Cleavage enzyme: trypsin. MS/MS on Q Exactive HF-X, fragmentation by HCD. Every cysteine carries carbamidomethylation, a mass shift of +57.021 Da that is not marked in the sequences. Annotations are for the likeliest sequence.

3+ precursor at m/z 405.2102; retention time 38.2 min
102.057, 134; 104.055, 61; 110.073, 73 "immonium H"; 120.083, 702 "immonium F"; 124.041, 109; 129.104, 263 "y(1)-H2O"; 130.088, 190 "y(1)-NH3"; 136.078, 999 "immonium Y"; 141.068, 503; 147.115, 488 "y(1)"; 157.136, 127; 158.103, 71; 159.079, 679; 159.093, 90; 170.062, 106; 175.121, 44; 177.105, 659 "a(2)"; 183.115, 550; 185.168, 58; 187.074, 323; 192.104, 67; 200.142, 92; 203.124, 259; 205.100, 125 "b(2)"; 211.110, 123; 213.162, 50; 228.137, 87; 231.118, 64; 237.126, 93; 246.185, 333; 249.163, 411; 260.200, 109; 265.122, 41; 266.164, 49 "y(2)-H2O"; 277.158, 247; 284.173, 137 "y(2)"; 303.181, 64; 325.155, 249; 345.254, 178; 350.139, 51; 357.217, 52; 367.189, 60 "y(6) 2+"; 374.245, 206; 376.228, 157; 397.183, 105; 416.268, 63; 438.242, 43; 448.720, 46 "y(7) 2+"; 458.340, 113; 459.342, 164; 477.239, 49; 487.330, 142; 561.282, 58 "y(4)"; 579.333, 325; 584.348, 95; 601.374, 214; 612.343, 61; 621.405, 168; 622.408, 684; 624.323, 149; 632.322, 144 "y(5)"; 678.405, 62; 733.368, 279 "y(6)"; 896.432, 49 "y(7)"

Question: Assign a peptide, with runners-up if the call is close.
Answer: GFLYTANYHK (prob. 0.99)

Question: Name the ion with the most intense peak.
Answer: The ion immonium Y accounts for m/z 136.078: the immonium ion of tyrosine.

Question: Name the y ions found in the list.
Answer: y1, y2, y4, y5, y6 and y7.

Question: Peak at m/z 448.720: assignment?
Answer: Peak m/z 448.720 -> y(7) 2+: the last 7 residues (YTANYHK), charge 2+.